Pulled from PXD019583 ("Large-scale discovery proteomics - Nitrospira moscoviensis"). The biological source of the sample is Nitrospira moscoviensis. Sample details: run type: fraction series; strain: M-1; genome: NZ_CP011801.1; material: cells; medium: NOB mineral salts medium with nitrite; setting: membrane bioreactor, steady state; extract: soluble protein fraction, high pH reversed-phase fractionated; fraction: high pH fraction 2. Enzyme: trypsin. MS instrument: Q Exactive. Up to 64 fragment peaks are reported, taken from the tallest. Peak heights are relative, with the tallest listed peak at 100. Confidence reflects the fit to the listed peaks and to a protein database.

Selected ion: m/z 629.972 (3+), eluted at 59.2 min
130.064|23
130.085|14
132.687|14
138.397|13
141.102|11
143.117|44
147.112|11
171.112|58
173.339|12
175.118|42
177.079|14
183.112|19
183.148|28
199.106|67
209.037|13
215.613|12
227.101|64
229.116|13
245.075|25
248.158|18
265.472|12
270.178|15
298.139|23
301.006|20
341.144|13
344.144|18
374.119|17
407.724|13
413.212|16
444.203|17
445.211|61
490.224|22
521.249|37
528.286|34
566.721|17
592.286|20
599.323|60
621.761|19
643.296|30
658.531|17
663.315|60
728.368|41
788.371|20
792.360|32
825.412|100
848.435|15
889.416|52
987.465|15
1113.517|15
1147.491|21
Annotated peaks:
143.117: a2
171.112: b2
175.118: y1
270.178: b3
298.139: internal PEA
344.144: internal VED
374.119: internal EDE
413.212: y8-CH4SO^2+
445.211: y8^2+
521.249: y4
528.286: y5-CH4SO
592.286: y5
599.323: y6-CH4SO
643.296: b6
663.315: y6
728.368: y7-CH4SO
792.360: y7
825.412: y8-CH4SO
889.416: y8
Possible sequences:
* AVVEDEVSGLPEAAQM[Oxidation]AR	very strong, 99%
Molecular formula: C78H130N22O30S; Calculated mass: 1886.9044 Da; Bonds covered: 9 of 17; Protein's organism: Nitrospira moscoviensis; Order not fixed by the main ion series: A1-V2, E4-E6, V7-L10, Q15-A17